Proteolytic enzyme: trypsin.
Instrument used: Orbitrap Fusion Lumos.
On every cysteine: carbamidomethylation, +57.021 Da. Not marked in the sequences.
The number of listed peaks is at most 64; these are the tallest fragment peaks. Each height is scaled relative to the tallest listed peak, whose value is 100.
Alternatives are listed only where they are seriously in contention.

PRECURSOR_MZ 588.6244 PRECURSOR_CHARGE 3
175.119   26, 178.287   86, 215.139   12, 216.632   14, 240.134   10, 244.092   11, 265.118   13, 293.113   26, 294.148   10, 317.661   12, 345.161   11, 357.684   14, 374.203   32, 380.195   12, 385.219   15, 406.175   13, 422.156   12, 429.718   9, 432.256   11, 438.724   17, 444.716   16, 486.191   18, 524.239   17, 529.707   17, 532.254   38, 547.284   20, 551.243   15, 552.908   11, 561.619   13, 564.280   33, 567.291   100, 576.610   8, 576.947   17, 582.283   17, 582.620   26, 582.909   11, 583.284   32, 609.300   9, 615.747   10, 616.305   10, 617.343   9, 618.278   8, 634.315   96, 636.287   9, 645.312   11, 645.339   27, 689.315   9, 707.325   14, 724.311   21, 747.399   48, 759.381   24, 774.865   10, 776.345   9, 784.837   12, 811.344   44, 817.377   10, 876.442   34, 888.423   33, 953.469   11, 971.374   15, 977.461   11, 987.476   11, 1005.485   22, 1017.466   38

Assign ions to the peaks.
175.119 y1, 216.632 y3++, 244.092 int(NE), 317.661 y5++, 374.203 y6++, 380.195 b6++, 385.219 b3, 429.718 y7-H2O++, 432.256 y3, 438.724 y7++, 444.716 b7++, 532.254 b4, 547.284 y4, 567.291 precursor-CH4SO+++, 582.620 precursor-H2O+++, 609.300 b10++, 616.305 y5-H2O, 617.343 a5, 634.315 y5, 645.339 b5, 747.399 y6, 759.381 b6, 876.442 y7, 888.423 b7, 953.469 b8-CH4SO, 987.476 y8-H2O, 1005.485 y8, 1017.466 b8

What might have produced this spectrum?
RLDM[+15.9949]LNEELSDKER
Conf.: secure
Could also be: nothing close

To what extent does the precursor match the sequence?
The expected m/z is 588.6246, making the error -0.3 ppm.

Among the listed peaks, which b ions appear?
b3, b4, b5, b6, b7, b8 and b10.

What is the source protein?
Chaperone protein ClpB (clpB, P63285), residues 440 to 453.